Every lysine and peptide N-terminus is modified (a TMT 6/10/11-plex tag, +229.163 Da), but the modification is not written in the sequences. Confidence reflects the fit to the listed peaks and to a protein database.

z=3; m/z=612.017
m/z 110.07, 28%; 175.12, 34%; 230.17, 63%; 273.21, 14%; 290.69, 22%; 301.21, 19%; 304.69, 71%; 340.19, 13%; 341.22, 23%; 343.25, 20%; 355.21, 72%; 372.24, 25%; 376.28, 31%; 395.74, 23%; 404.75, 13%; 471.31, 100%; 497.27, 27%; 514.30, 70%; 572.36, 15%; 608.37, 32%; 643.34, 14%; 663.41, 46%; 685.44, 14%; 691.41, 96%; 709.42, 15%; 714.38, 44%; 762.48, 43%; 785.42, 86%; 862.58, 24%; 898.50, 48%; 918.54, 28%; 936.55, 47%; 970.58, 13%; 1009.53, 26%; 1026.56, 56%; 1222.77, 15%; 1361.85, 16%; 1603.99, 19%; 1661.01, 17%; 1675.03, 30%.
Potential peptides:
#1 IQHTVQLAAEPLER [very strong, 99%]
Formula: C78[13C]4H137N22[15N]O24; Calculated mass: 1833.0311 Da; Bonds covered: 11 of 13; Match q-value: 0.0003; Protein's organism: Canis lupus; Stretches of unproven order: P11-E13
Fragment matches: 110.07 H immonium, 175.12 y1, 230.17 cleaved tag, 304.69 b3++, 340.19 int(EPL), 341.22 int(VQL), 343.25 b1, 355.21 b4++, 395.74 b5-H2O++, 404.75 b5++, 471.31 b2, 497.27 y4-NH3, 514.30 y4, 608.37 b3, 643.34 y5, 691.41 b4-H2O, 709.42 b4, 714.38 y6, 785.42 y7, 898.50 y8, 918.54 b6-H2O, 936.55 b6, 1009.53 y9-NH3, 1026.56 y9

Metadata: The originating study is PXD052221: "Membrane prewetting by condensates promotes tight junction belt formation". Source species: Canis lupus familiaris. Recorded for this sample: strain: MDCK-II. Protease used: trypsin. What were the spectra measured on? Orbitrap Fusion Lumos.